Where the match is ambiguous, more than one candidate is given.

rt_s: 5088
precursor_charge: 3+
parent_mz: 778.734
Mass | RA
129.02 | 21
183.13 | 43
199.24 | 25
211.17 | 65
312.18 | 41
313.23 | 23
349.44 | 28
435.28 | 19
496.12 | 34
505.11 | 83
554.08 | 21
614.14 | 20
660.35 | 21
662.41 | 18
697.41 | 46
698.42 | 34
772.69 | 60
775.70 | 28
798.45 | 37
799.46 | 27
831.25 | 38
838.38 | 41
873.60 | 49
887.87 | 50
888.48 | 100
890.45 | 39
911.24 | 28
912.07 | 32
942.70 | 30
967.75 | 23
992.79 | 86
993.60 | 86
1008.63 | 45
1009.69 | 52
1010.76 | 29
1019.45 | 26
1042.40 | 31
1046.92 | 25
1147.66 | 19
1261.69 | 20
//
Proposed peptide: GRLDSMNVSLNQEDLNLLFR
Confidence in the match: 0.90
Modifications: none
Theoretical neutral mass: 2333.1798 Da
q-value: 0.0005
Protein: Intermembrane lipid transfer protein VPS13C (Vps13c, Q8BX70)
Residues: 1344-1363
Taxon: Mus musculus
Identified fragments: y3 at 435.28 | b6 at 660.35 | y5 at 662.41 | y6 at 775.70 | y14++ at 838.38 | b8 at 873.60 | y7 at 890.45 | y8 at 1019.45 | y9 at 1147.66 | y10 at 1261.69

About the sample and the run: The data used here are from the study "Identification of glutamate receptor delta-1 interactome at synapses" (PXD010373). The analysed material came from Mus musculus. Conditions of this sample: strain: Swiss; material: brain synaptic membrane fraction; time: postnatal day 15; extract: immunoprecipitation, on-bead tryptic digest. Enzyme used for proteolysis: trypsin. The peptide ions were fragmented by HCD; the mass spectrometer was Orbitrap Fusion Lumos. MS2 resolution: low (0.5 m/z tolerance).